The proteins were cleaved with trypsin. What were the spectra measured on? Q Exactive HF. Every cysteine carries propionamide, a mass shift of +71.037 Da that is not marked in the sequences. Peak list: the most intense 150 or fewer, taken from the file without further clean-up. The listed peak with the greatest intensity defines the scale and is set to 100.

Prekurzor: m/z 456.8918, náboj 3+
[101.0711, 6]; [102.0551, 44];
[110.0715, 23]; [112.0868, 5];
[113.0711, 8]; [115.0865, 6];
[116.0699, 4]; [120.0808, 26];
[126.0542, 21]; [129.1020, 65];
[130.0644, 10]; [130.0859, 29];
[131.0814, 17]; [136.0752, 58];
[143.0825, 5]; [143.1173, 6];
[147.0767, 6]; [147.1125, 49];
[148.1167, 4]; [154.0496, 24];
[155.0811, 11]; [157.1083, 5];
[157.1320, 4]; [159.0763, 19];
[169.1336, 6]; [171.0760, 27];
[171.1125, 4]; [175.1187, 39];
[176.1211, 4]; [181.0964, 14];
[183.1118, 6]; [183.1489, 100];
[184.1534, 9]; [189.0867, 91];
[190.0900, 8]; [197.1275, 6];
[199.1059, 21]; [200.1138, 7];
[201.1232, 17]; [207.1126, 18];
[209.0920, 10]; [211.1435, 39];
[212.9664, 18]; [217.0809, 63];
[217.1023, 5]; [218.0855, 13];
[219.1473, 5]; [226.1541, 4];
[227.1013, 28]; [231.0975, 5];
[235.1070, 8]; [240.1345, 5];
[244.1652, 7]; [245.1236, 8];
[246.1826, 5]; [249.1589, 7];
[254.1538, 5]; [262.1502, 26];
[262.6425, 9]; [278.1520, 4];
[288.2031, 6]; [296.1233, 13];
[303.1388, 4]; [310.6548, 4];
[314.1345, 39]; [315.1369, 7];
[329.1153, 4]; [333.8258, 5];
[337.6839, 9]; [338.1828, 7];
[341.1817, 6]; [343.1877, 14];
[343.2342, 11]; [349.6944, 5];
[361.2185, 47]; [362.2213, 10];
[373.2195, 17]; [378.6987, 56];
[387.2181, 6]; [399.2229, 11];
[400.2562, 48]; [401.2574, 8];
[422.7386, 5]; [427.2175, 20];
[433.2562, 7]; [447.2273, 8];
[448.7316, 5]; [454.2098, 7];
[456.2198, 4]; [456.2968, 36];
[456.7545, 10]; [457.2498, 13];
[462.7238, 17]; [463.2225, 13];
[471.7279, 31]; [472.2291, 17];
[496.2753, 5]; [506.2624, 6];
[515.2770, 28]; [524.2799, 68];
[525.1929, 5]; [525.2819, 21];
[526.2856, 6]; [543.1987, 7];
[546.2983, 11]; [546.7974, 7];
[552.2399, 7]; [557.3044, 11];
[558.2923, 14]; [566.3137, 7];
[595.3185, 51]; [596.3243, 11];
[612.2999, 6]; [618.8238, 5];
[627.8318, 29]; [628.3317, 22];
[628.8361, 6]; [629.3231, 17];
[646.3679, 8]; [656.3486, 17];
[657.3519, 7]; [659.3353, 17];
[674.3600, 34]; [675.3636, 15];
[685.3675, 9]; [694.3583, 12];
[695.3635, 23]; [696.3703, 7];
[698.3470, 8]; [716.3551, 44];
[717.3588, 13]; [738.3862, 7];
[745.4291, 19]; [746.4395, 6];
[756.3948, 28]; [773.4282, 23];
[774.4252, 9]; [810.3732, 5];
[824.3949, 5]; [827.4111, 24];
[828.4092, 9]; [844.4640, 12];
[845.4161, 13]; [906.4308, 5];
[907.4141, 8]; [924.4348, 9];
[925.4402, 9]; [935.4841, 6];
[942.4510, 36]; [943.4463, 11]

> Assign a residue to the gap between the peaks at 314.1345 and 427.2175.
Gap of 113.0830 observed, consistent with residue mass 113.0841 for leucine or isoleucine (L/I).

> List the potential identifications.
SEPIPESNDGPVK, 0.99

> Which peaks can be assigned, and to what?
imm E (102.06) | y1-H2O (129.10) | y1-NH3 (130.09) | y1 (147.11) | y1 M+1 (148.12) | a2 (189.09) | a2 M+1 (190.09) | b2 (217.08) | b2 M+1 (218.09) | y2 (246.18) | b3-H2O (296.12) | b3 (314.13) | b3 M+1 (315.14) | y3 (343.23) | a4 (399.22) | y4 (400.26) | y4 M+1 (401.26) | b4 (427.22) | y9-H2O++ (462.72) | y9-H2O++ M+1 (463.22) | y9++ (471.73) | y9++ M+1 (472.23) | b5-H2O (506.26) | y5 (515.28) | y6-NH3 (612.30) | y6 (629.32) | y7-H2O (698.35) | y7 (716.36) | y7 M+1 (717.36) | y9-H2O (924.43) | y9-H2O M+1 (925.44) | y9 (942.45) | y9 M+1 (943.45)
Likely also present: LYRPGSVAYVSR (3+), giving y1 (175.12) | y2 (262.15) | y3 (361.22) | b3 (433.26) | y4 (524.28) | y5 (595.32) | b6 (674.36) | b7 (773.43) | b8 (844.46)